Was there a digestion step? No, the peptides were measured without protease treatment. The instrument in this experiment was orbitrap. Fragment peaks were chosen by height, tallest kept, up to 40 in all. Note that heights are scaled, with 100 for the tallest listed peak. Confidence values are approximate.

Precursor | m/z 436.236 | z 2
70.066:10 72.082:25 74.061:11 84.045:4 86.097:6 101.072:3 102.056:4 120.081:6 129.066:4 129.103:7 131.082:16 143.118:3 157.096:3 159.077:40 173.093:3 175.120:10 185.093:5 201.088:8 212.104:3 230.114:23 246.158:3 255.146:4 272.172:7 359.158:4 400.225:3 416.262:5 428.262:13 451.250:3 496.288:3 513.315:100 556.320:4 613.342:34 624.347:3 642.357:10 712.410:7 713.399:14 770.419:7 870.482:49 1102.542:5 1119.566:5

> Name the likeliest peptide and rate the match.
1. TGAEPGLAR | almost certain

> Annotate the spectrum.
513.315 y5, 159.077 b2, 230.114 b3, 131.082 a2, 713.399 y7, 74.061 a1, 175.120 y1, 642.357 y6, 70.066 P immonium, 201.088 internal-AE, 770.419 y8, 86.097 L/I immonium, 416.262 y4, 102.056 E immonium, 129.066 internal-GA, 359.158 b4, 84.045 E-H2O immonium, 624.347 y6-H2O, 246.158 y2, 173.093 internal-AE-CO, 212.104 b3-H2O, 496.288 y5-NH3, 101.072 internal-GA-CO

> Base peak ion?
The peak at m/z 513.315 is y5: the last 5 residues (PGLAR), charge 1+.

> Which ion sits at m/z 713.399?
m/z 713.399 is due to y7, that is, the last 7 residues (AEPGLAR), charge 1+.

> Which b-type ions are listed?
b2, b3 and b4.

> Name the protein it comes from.
OTU domain-containing protein 7A (OTUD7A, Q8TE49), residues 38 to 46; it is shared, with other genes numbering 1.